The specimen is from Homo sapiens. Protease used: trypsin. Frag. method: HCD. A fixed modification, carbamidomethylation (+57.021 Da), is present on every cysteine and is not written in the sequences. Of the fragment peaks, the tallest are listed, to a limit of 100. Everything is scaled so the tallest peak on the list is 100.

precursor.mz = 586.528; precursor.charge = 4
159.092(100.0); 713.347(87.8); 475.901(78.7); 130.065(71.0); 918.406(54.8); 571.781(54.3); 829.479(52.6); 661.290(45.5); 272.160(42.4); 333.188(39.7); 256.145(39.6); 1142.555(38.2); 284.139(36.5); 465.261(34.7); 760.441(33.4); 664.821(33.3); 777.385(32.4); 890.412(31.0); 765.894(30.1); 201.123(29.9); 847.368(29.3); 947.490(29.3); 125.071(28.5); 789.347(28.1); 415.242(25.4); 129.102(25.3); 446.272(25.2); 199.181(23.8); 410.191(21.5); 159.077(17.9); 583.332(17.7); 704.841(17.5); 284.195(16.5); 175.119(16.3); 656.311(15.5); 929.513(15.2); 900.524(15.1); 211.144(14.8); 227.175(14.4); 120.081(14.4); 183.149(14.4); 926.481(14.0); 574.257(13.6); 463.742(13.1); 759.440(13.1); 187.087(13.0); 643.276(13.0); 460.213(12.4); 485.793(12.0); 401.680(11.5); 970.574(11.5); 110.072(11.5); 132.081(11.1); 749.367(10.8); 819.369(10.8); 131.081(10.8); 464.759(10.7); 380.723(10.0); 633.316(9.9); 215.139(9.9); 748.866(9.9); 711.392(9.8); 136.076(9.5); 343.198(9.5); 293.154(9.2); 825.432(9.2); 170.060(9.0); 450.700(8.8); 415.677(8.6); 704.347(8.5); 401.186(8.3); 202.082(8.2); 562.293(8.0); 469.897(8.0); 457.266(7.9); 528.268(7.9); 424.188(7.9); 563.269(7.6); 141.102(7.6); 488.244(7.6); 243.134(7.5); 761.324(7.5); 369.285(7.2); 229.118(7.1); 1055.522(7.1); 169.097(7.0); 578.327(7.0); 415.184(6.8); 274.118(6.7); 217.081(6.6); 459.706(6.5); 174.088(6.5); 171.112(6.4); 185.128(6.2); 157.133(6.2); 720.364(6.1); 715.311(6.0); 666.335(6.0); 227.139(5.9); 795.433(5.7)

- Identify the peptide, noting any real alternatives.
  SRTDNSWAPWSETNQHIGTR, probability 99%

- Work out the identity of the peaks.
  imm W 159.092
y12(2+) 713.347
y12(3+) 475.901
b8 918.406
y10(2+) 571.781
b6 661.290
internal IGT 272.160
y3 333.188
internal PW-28 256.145
y10 1142.555
internal PW 284.139
y11(2+) 664.821
a8 890.412
b7 847.368
y4 446.272
internal GT 159.077
y5 583.332
y1 175.119
y11-17(2+) 656.311
y8 926.481
b5 574.257
y8(2+) 463.742
b6-18 643.276
b4 460.213
imm H 110.072
y13(2+) iso1 749.367
a7 819.369
internal GT-28 131.081
y13(2+) 748.866
y6 711.392
y7 825.432
b8-18(2+) 450.700
b7-17(2+) 415.677
y12-18(2+) 704.347
internal NS 202.082
y9(2+) 528.268
b7(2+) 424.188
y10-17(2+) 563.269
internal AP-28 141.102
y9 1055.522
internal AP 169.097
b7-18(2+) 415.184
internal SW 274.118
internal TD 217.081
b8(2+) 459.706
internal NS-28 174.088
internal IG 171.112
Probably mixed in: LLGLGSASGSVGR, charge 2, m/z 587.33; its peaks: b2 227.175, b3 284.195, y6 562.293, y8 720.364, y9 777.385, y11 947.490